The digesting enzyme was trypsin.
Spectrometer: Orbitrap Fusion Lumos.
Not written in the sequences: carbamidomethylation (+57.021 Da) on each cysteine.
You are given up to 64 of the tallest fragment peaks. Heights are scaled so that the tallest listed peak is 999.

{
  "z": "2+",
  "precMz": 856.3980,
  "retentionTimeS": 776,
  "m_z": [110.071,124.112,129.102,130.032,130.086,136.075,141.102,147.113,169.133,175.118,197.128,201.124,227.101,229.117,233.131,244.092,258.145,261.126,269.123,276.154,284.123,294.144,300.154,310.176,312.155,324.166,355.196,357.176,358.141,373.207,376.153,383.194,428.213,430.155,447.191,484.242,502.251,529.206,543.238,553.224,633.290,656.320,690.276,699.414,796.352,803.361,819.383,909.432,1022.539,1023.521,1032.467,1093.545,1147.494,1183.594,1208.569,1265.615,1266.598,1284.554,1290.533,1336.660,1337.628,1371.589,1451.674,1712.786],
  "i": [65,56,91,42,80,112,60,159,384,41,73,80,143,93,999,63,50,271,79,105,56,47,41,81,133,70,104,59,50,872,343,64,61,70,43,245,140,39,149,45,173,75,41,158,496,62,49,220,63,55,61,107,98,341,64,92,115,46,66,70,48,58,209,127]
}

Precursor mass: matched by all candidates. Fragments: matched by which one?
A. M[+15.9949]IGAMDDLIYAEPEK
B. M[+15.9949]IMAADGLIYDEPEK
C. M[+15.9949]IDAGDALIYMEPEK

The peptide is M[+15.9949]IDAGDALIYMEPEK (C).

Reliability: 99%
Fragment ions: 147.113 -> y1 +K, 276.154 -> y2 +E, 373.207 -> y3 +P, 502.251 -> y4 +E, 633.290 -> y5 +M, 796.352 -> y6 +Y, 909.432 -> y7 +I, 1022.539 -> y8 +L, 1093.545 -> y9 +A, 1208.569 -> y10 +D, 1265.615 -> y11 +G, 1336.660 -> y12 +A, 1451.674 -> y13 +D, 261.126 -> b2 +M[+15.9949]I, 376.153 -> b3 +D, 447.191 -> b4 +A, 690.276 -> b7 +GDA, 803.361 -> b8 +L, 129.102 -> y1-H2O, 130.086 -> y1-NH3, 258.145 -> y2-H2O, 355.196 -> y3-H2O, 484.242 -> y4-H2O, 197.128 -> b2-CH4SO, 312.155 -> b3-CH4SO, 358.141 -> b3-H2O, 383.194 -> b4-CH4SO, 233.131 -> a2, 201.124 -> internal ID-CO, 227.101 -> internal EP, 229.117 -> internal ID, 244.092 -> internal DAG, 300.154 -> internal IDA, 357.176 -> internal IDAG, 136.075 -> immonium Y